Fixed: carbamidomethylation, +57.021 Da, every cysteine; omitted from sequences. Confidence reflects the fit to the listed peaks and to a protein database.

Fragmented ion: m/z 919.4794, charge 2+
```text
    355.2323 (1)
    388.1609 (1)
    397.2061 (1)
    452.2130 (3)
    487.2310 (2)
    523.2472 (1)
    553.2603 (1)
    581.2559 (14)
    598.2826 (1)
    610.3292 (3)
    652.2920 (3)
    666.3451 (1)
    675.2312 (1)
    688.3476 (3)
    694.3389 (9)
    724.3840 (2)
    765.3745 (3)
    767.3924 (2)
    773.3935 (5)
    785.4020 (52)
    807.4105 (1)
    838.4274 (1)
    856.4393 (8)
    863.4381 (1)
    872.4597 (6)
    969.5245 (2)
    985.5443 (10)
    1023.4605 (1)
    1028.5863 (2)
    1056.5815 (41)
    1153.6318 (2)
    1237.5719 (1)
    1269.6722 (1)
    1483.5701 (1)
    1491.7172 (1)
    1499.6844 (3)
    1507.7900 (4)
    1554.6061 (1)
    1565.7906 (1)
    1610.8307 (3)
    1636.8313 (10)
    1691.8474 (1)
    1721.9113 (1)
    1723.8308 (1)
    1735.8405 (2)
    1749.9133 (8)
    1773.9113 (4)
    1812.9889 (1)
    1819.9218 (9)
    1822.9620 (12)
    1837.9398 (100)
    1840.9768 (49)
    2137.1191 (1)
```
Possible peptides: {"LNLNTNHGHILVDYSK": "65%"}
Measured neutral mass: 1836.944 Da
Identified fragments:
ion	m/z
y14	1610.8307
y6	724.3840
y3	397.2061
b7	807.4105
b15	1691.8474

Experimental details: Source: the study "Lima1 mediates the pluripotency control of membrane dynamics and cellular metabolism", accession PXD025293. Origin (species): Mus musculus. Recorded for this sample: treatment: proximity-dependent biotinylation of Lima1 interactors; extract: anti-biotin antibody enrichment of biotinylated peptides. The proteins underwent trypsin digestion. MS instrument: timsTOF Pro. These are deconvoluted peaks, so an ion of higher charge, the precursor included, can appear at its 1+ m/z.